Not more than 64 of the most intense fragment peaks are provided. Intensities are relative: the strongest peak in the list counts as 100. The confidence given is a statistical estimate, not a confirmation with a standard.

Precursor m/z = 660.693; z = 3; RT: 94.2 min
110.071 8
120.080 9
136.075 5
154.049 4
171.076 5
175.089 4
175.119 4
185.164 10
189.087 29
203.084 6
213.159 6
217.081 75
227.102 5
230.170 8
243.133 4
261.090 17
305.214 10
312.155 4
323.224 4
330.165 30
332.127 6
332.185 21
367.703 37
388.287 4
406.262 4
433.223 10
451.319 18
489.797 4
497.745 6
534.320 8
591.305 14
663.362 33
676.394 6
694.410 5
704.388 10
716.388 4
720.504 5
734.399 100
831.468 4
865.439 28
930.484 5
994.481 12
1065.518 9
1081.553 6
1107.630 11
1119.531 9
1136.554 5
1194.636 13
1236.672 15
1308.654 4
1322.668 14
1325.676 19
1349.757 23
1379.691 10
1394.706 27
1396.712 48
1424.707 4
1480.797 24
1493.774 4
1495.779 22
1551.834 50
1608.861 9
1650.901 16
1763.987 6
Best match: SELVAMLEEEELRK(tmtpro) 0.99
Mods: a TMTpro tag on K14
Chemical formula: C79[13C]7H147N19[15N]2O29S
Monoisotopic mass: 1979.0570 Da
Explained intensity: 34%
Bond coverage: 10 of 13
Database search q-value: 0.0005
Source protein: ADP-ribosylation factor-like protein 1 (Arl1, P61211)
Position in protein: 105-118
Measured neutral mass: 1979.057 Da
Residues whose order the peaks leave open: S1-E2, L12-R13
Ions assigned:
110.071 8 ?
120.080 9 ?
136.075 5 ?
154.049 4 ?
171.076 5 ?
175.089 4 ?
175.119 4 ?
185.164 10 ?
189.087 29 a2
203.084 6 ?
213.159 6 ?
217.081 75 b2
227.102 5 ?
230.170 8 ?
243.133 4 ?
261.090 17 ?
305.214 10 cleaved tag
312.155 4 b3-H2O
323.224 4 ?
330.165 30 b3
332.127 6 ?
332.185 21 ?
367.703 37 ?
388.287 4 ?
406.262 4 ?
433.223 10 ?
451.319 18 y1
489.797 4 y5^2
497.745 6 ?
534.320 8 ?
591.305 14 ?
663.362 33 ?
676.394 6 ?
694.410 5 ?
704.388 10 ?
716.388 4 ?
720.504 5 y3
734.399 100 ?
831.468 4 ?
865.439 28 ?
930.484 5 ?
994.481 12 ?
1065.518 9 ?
1081.553 6 ?
1107.630 11 y6
1119.531 9 ?
1136.554 5 ?
1194.636 13 ?
1236.672 15 y7
1308.654 4 ?
1322.668 14 ?
1325.676 19 ?
1349.757 23 y8
1379.691 10 ?
1394.706 27 ?
1396.712 48 ?
1424.707 4 ?
1480.797 24 y9
1493.774 4 ?
1495.779 22 ?
1551.834 50 y10
1608.861 9 ?
1650.901 16 y11
1763.987 6 y12

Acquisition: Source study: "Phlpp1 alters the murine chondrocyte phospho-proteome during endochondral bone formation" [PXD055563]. The sample material stems from Mus musculus. Sample details: material: chondrocytes; extract: total protein (unenriched); fraction: 12. The protease here was trypsin. Mass spectrometer: Orbitrap Fusion Lumos.